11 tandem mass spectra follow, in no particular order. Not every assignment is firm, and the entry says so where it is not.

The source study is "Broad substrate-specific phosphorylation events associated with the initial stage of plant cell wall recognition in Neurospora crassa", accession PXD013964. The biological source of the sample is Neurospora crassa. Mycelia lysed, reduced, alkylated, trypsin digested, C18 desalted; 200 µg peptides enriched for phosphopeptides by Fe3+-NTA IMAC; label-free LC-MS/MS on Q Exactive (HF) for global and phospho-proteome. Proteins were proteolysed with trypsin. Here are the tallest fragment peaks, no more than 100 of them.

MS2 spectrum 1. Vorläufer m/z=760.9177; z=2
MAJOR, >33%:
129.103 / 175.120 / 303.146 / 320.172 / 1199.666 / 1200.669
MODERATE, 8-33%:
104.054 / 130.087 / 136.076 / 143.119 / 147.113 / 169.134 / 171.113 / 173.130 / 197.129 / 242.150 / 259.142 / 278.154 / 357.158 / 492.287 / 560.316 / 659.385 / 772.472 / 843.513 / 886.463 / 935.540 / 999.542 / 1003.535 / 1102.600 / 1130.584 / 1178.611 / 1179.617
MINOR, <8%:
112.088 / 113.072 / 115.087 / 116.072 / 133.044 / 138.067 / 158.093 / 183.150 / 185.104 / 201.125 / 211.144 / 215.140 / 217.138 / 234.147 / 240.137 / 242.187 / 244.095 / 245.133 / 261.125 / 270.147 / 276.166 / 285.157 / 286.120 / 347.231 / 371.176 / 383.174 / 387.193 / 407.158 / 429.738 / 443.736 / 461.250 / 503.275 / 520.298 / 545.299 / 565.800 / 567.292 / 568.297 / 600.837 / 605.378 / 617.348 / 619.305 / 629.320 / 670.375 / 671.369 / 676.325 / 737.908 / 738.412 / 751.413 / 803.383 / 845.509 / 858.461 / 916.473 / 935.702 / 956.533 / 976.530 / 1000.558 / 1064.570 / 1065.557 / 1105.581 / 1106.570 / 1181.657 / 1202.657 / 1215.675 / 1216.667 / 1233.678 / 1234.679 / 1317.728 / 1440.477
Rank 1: SSIKEEEILTIMK
Posterior probability: 90%
Elemental formula: C66H117N15O23S
Annotation: 147.113: y1+, 278.154: y2+, 492.287: y4+, 605.378: y5+, 976.530: y8+, 1105.581: y9+, 1233.678: y10+, 617.348: y10++, 545.299: b5+, 803.383: b7+, 916.473: b8+, 1130.584: b10+, 565.800: b10++, 129.103: y1-H2O+, 130.087: y1-NH3+, 261.125: y2-NH3+, 1215.675: y10-H2O+, 1216.667: y10-NH3+, 270.147: b3-H2O+, 1102.600: a10+, 104.054: immonium M, 1234.679: y10+ 13C

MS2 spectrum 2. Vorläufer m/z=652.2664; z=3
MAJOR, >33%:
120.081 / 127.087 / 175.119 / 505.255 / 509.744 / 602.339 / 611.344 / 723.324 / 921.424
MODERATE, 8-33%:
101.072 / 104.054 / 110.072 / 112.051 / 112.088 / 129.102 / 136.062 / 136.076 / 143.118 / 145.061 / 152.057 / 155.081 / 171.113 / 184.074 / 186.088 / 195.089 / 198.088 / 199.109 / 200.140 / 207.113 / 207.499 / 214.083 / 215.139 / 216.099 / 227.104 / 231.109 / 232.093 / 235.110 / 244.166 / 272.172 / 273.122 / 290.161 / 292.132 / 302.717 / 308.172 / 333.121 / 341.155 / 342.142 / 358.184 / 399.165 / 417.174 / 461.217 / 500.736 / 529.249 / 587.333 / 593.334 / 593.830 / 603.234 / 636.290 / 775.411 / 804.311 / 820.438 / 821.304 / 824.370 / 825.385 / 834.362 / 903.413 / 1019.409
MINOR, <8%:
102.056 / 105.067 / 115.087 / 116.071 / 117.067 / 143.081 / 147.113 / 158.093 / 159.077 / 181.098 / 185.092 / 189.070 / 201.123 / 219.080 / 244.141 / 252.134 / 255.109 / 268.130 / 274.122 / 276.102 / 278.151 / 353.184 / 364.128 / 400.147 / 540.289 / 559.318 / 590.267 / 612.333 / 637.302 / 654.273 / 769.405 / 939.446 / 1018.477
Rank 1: SGSQGMSFGPPTSMFNS(ph)R
Posterior probability: 99%
Elemental formula: C78H120N23O30PS2
Annotation: 175.119: y1+, 603.234: y4+, 821.304: y6+, 1019.409: y8+, 145.061: b2+, 232.093: b3+, 417.174: b5+, 158.093: y1-NH3+, 244.141: y2-H3PO4+, 358.184: y3-H3PO4+, 505.255: y4-H3PO4+, 636.290: y5-H3PO4+, 723.324: y6-H3PO4+, 824.370: y7-H3PO4+, 921.424: y8-H3PO4+, 461.217: y8-H3PO4++, 1018.477: y9-H3PO4+, 509.744: y9-H3PO4++, 214.083: b3-H2O+, 342.142: b4-H2O+, 399.165: b5-H2O+, 400.147: b5-NH3+, 117.067: a2+, 127.087: int. GP-CO, 155.081: int. GP, 171.113: int. PT-CO, 181.098: int. PT-H2O, 186.088: int. QG, 189.070: int. GM, 198.088: int. SQ-H2O, 199.109: int. PT, 207.113: int. SF-CO, 216.099: int. SQ, 219.080: int. MS, 235.110: int. SF, 252.134: int. GPP, 255.109: int. GSQ-H2O, 273.122: int. GSQ, 274.122: int. SFG-H2O, 276.102: int. GMS, 292.132: int. SFG, 353.184: int. GPPT, 101.072: immonium Q, 104.054: immonium M, 112.088: immonium R-NH3, 120.081: immonium F

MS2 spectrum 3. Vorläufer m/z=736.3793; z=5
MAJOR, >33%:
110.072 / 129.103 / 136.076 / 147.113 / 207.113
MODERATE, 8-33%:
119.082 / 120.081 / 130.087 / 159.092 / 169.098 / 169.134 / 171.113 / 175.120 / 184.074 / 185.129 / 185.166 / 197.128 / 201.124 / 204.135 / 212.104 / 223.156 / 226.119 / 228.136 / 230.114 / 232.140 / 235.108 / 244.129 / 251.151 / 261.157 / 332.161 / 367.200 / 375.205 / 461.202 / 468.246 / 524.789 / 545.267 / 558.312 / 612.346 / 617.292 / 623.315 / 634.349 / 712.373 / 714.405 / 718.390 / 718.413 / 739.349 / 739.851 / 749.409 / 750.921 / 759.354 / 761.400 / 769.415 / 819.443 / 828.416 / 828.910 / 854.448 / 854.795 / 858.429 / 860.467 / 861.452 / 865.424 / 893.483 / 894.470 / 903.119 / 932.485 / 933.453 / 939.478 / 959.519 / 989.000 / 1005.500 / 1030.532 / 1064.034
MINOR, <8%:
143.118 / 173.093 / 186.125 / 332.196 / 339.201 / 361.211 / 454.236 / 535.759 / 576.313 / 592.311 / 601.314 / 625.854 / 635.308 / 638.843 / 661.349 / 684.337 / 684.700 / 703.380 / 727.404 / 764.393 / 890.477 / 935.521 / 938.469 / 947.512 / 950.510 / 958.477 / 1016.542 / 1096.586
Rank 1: HLLHGIIETHVLHHYVSTIPFYHADEASEAIK
Posterior probability: 90%
Elemental formula: C170H253N45O47
Annotation: 147.113: y1+, 933.453: y9+, 535.759: y10++, 617.292: y11++, 739.349: y13++, 939.478: y17++, 251.151: b2+, 558.312: b5+, 576.313: b10++, 625.854: b11++, 750.921: b13++, 819.443: b14++, 950.510: b16++, 129.103: y1-H2O+, 130.087: y1-NH3+, 601.314: y6-NH3+, 223.156: a2+, 110.072: immonium H, 120.081: immonium F, 136.076: immonium Y, 739.851: y13++ 13C

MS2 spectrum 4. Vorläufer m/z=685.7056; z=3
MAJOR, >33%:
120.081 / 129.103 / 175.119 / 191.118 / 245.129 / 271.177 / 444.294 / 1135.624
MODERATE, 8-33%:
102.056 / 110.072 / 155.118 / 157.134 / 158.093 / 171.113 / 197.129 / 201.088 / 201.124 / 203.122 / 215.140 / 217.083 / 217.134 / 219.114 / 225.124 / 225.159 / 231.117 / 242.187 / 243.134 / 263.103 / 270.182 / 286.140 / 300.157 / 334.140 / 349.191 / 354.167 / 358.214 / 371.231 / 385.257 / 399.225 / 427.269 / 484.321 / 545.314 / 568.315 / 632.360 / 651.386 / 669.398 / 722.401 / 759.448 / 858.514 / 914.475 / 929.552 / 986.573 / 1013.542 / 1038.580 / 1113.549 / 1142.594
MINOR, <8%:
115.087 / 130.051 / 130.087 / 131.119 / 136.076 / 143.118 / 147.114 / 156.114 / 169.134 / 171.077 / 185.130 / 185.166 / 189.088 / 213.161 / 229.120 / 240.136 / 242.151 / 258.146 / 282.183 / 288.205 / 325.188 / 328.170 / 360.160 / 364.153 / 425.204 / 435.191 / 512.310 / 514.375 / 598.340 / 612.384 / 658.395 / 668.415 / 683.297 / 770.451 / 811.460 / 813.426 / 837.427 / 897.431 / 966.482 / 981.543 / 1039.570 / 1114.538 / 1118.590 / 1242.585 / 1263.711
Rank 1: AFDTPFLKPGPNGTQVPIR
Posterior probability: 99%
Elemental formula: C95H147N25O26
Annotation: 175.119: y1+, 288.205: y2+, 385.257: y3+, 484.321: y4+, 612.384: y5+, 770.451: y7+, 981.543: y9+, 1038.580: y10+, 1135.624: y11+, 568.315: y11++, 1263.711: y12+, 632.360: y12++, 219.114: b2+, 334.140: b3+, 435.191: b4+, 158.093: y1-NH3+, 271.177: y2-NH3+, 1118.590: y11-NH3+, 191.118: a2+, 325.188: int. QVP, 358.214: int. PFL, 364.153: int. FDT, 120.081: immonium F

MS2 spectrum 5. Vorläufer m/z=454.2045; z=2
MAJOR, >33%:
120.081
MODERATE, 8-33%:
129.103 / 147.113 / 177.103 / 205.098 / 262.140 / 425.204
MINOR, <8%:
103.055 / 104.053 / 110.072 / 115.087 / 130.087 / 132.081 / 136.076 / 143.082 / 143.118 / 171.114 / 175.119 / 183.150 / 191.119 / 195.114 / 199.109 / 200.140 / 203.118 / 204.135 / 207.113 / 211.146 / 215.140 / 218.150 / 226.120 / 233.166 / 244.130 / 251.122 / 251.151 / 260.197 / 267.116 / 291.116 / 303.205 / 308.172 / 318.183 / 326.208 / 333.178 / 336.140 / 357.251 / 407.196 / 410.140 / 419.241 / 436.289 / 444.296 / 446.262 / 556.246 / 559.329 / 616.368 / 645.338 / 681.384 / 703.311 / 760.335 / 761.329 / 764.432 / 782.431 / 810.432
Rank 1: FGFMYDK
Posterior probability: 99%
Elemental formula: C44H58N8O11S
Annotation: 147.113: y1+, 262.140: y2+, 425.204: y3+, 556.246: y4+, 703.311: y5+, 760.335: y6+, 205.098: b2+, 129.103: y1-H2O+, 130.087: y1-NH3+, 244.130: y2-H2O+, 407.196: y3-H2O+, 177.103: a2+, 336.140: int. GFM, 410.140: int. MYD, 104.053: immonium M, 120.081: immonium F, 136.076: immonium Y

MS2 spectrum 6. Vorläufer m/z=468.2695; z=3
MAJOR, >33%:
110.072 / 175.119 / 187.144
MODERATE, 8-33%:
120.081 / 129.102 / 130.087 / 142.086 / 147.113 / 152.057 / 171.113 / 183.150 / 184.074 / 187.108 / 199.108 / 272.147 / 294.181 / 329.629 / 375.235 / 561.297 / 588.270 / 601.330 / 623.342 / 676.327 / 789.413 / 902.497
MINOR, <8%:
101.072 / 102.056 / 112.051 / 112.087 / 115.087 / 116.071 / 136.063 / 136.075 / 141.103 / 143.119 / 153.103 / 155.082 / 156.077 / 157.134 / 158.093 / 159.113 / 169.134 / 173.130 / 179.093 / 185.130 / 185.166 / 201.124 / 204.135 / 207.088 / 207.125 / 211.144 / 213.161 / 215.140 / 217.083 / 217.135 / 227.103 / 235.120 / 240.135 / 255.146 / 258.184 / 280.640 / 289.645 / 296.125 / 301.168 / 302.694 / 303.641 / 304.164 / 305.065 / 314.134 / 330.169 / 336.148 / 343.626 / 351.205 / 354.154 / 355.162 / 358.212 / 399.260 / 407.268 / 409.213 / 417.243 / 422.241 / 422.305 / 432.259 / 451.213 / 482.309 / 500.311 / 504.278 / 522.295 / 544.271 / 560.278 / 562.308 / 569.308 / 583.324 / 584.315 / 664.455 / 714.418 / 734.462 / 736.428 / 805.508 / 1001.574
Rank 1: TLFRIALT(ph)IFK
Posterior probability: 85%
Elemental formula: C65H108N15O17P
Annotation: 147.113: y1+, 294.181: y2+, 407.268: y3+, 204.135: y3++, 588.270: y4+, 215.140: b2+, 129.102: y1-H2O+, 130.087: y1-NH3+, 399.260: b7-H2O++, 187.144: a2+, 112.087: immonium R-NH3, 120.081: immonium F

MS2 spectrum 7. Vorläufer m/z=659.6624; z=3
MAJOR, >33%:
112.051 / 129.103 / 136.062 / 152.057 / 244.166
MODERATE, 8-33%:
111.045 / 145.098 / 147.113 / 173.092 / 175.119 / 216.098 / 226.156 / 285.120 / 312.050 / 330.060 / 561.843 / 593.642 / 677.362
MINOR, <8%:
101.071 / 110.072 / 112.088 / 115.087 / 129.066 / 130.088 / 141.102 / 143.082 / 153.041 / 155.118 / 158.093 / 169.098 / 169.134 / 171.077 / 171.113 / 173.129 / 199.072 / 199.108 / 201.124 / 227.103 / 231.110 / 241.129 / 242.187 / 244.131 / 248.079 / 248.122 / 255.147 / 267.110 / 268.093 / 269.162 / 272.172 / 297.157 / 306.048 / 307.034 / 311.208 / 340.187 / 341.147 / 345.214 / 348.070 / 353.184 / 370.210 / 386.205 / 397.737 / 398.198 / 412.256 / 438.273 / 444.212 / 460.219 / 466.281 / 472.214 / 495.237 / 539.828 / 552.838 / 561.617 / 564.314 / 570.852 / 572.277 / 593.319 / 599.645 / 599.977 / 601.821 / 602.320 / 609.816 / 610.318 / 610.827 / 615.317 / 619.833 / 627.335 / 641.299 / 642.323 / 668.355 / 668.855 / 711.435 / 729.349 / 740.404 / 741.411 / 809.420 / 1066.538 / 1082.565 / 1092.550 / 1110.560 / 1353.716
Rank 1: TNS(ph)IKPENGGTSRPITPK
Posterior probability: 90%
Elemental formula: C80H138N25O31P
Annotation: 147.113: y1+, 244.166: y2+, 345.214: y3+, 564.314: y11++, 1353.716: y13+, 677.362: y13++, 741.411: y14++, 216.098: b2+, 129.103: y1-H2O+, 130.088: y1-NH3+, 226.156: y2-H2O+, 619.833: y12-H2O++, 668.355: y13-H2O++, 199.072: b2-NH3+, 285.120: b3-H3PO4+, 112.088: immonium R-NH3, 668.855: y13-H2O++ 13C

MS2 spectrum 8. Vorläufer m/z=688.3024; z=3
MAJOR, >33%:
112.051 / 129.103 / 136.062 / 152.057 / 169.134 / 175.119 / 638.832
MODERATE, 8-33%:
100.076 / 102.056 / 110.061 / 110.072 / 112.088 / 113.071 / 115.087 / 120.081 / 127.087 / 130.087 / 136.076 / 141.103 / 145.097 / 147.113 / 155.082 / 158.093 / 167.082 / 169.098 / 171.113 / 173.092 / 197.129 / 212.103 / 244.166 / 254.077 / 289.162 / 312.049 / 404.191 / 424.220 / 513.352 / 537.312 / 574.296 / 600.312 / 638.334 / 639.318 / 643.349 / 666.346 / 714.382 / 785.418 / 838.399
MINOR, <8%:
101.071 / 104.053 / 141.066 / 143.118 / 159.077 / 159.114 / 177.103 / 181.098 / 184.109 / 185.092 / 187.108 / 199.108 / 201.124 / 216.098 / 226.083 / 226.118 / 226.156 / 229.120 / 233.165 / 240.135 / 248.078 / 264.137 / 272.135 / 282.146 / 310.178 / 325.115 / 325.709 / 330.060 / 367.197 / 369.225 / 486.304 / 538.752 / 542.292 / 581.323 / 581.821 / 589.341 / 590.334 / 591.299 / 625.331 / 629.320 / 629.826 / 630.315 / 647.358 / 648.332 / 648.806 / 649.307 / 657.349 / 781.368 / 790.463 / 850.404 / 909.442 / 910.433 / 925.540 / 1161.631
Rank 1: KQAVDTAAS(ph)SDAGDEIGGYK
Posterior probability: 65%
Other contenders: KQAVDTAASS(ph)DAGDEIGGYK 35%
These differ only in where the modification sits.
Annotation under the best match: 147.113: y1+, 310.178: y2+, 367.197: y3+, 424.220: y4+, 537.312: y5+, 666.346: y6+, 781.368: y7+, 838.399: y8+, 909.442: y9+, 542.292: b5+, 643.349: b6+, 714.382: b7+, 785.418: b8+, 129.103: y1-H2O+, 130.087: y1-NH3+, 648.332: y6-H2O+, 240.135: b2-NH3+, 120.081: b2-H2O++, 625.331: b6-H2O+, 101.071: immonium Q, 102.056: immonium E, 136.076: immonium Y

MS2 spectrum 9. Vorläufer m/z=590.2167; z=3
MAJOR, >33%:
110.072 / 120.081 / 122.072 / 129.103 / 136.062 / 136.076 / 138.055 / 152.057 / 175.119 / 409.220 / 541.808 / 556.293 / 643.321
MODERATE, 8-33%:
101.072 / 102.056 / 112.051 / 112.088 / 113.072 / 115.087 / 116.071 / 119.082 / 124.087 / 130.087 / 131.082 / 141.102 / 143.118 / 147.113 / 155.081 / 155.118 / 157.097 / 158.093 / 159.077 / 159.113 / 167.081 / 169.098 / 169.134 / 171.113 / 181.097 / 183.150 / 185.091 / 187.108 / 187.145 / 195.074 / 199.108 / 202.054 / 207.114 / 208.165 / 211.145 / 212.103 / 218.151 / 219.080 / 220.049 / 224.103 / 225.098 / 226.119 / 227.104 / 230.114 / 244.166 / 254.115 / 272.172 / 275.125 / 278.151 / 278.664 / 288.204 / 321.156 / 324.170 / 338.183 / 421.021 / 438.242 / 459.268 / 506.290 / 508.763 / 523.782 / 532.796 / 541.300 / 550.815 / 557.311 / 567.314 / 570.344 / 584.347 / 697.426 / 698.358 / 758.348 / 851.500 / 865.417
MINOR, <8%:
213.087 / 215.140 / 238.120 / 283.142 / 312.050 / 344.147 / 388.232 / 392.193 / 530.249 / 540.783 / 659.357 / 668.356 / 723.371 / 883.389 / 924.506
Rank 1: VSHHS(ph)TS(ph)DDSFAYR
Posterior probability: 45%
Other contenders: VSHHS(ph)T(ph)SDDSFAYR 30%; VSHHST(ph)S(ph)DDSFAYR 15%
These differ only in where the modification sits.
Annotation under the best match: 175.119: y1+, 338.183: y2+, 409.220: y3+, 556.293: y4+, 643.321: y5+, 758.348: y6+, 187.108: b2+, 324.170: b3+, 158.093: y1-NH3+, 321.156: y2-NH3+, 392.193: y3-NH3+, 169.098: b2-H2O+, 530.249: b5-H3PO4+, 159.113: a2+, 110.072: immonium H, 112.088: immonium R-NH3, 120.081: immonium F, 136.076: immonium Y

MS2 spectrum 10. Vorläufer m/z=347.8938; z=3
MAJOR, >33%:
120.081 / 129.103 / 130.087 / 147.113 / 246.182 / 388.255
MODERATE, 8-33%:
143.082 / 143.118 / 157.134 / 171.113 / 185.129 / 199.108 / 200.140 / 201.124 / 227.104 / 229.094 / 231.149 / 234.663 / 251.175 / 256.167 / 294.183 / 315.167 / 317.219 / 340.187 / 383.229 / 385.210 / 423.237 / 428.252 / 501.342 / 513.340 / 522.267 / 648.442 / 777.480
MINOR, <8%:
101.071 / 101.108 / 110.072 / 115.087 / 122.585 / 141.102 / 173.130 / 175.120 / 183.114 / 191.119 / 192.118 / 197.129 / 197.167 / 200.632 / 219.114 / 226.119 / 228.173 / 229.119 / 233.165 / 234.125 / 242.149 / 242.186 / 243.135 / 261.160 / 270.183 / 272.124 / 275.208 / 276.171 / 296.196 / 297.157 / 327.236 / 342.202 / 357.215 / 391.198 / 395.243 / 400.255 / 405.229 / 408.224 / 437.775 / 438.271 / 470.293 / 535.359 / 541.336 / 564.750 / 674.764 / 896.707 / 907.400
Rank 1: AKDLILAAVK
Posterior probability: 99%
Elemental formula: C48H88N12O13
Annotation: 147.113: y1+, 246.182: y2+, 317.219: y3+, 388.255: y4+, 501.342: y5+, 251.175: y5++, 200.140: b2+, 315.167: b3+, 428.252: b4+, 541.336: b5+, 129.103: y1-H2O+, 130.087: y1-NH3+, 228.173: y2-H2O+, 183.114: b2-NH3+, 297.157: b3-H2O+, 400.255: a4+, 513.340: a5+, 242.149: int. AAV, 256.167: int. LAA, 342.202: int. DLI, 357.215: int. KDL, 101.108: immonium K

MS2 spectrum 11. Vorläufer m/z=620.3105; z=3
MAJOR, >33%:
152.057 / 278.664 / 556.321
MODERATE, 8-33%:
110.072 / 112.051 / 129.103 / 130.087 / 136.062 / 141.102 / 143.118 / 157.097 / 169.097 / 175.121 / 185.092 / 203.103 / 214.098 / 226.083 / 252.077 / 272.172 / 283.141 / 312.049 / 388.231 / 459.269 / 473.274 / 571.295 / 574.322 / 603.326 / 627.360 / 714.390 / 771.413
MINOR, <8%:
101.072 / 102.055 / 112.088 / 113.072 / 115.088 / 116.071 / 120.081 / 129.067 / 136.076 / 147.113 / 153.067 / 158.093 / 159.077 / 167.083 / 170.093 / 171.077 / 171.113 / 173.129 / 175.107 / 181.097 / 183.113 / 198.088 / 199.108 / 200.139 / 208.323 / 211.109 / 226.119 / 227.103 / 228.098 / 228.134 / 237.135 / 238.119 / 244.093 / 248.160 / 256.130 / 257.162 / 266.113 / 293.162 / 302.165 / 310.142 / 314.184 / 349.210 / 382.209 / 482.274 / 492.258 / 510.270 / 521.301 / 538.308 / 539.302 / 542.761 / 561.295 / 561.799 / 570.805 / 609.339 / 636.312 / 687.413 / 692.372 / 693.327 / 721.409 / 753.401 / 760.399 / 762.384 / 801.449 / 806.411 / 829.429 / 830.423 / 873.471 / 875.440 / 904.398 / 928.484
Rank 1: TTST(ph)PSKLNQTVTATTK
Posterior probability: 50%
Other contenders: TTS(ph)TPSKLNQTVTATTK 20%; TTSTPS(ph)KLNQTVTATTK 10%
These differ only in where the modification sits.
Annotation under the best match: 147.113: y1+, 248.160: y2+, 349.210: y3+, 175.107: y3++, 521.301: y5+, 721.409: y7+, 203.103: b2+, 129.103: y1-H2O+, 130.087: y1-NH3+, 116.071: y2-NH3++, 603.326: y6-NH3+, 302.165: y6-NH3++, 185.092: b2-H2O+, 571.295: b11-H3PO4++, 101.072: immonium Q